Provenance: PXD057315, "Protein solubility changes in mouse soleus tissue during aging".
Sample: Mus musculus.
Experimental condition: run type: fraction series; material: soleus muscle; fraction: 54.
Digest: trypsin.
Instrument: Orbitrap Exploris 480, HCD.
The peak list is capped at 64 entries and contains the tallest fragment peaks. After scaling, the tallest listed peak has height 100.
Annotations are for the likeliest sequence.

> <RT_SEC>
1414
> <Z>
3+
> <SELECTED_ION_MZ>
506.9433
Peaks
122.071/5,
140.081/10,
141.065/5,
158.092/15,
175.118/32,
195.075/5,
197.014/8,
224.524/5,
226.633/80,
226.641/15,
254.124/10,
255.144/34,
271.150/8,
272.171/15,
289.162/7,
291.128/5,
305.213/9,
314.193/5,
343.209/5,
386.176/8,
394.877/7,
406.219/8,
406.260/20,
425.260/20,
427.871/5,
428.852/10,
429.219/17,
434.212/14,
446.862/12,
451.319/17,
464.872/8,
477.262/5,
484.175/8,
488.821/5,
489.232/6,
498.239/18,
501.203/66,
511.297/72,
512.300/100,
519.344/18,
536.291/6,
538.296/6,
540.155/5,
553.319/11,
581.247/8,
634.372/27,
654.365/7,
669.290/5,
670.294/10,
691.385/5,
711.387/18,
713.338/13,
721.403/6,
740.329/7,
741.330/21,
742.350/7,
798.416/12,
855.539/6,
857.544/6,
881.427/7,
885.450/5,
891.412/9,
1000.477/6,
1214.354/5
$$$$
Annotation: 158.092 y1-17 | 175.118 y1 | 305.213 whole tag | 406.260 b1 | 425.260 y3 | 519.344 b2 | 536.291 y4-17 | 553.319 y4 | 634.372 b3 | 654.365 y5 | 711.387 y6 | 721.403 b4 | 798.416 y7 | 885.450 y8 | 1000.477 y9
Peptide: [TMTpro]-TLDSSGTQHLR [near certain, 99%]
Modified residues: a TMTpro tag on the N-terminus; Chemical formula: C57[13C]7H108N18[15N]2O22; Error: -2.8 ppm; Bonds covered: 9 of 10; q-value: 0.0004; Species: Mus musculus; Neutral mass: 1517.808 Da; Order not shown by the fragments: H9-L10